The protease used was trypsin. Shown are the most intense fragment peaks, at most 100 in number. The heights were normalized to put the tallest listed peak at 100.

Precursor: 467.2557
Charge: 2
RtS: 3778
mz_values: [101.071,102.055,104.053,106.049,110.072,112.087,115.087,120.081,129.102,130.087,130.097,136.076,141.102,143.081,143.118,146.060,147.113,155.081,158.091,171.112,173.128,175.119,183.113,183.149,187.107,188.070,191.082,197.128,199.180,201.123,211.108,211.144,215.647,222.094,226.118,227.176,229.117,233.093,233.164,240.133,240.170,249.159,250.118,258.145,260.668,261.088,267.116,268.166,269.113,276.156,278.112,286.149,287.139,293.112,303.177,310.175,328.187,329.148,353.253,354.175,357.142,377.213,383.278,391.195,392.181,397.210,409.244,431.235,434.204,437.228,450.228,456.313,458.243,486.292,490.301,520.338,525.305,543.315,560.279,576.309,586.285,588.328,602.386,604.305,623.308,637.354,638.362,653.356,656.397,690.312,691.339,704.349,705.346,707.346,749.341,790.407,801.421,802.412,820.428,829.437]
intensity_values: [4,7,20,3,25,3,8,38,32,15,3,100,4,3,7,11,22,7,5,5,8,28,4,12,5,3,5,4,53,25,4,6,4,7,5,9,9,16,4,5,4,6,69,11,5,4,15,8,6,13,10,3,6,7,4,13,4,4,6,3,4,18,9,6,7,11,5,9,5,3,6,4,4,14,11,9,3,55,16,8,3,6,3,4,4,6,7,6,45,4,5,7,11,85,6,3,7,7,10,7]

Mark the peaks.
y1	147.113
y2	276.156
y4	486.292
y5	543.315
y6	656.397
b2	278.112
b3	391.195
y1-H2O	129.102
y1-NH3	130.087
y2-H2O	258.145
y5-H2O	525.305
b2-NH3	261.088
a2	250.118
int(LGP)	268.166
int(GPIE)	397.210
immonium E	102.055
immonium Y	136.076

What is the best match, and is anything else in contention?
NYLGPIEK
Estimated probability: 99%

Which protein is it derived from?
Calcium uptake protein 2, mitochondrial (Micu2, Q8CD10), residues 72 to 79.

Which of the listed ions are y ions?
y1, y2, y4, y5 and y6.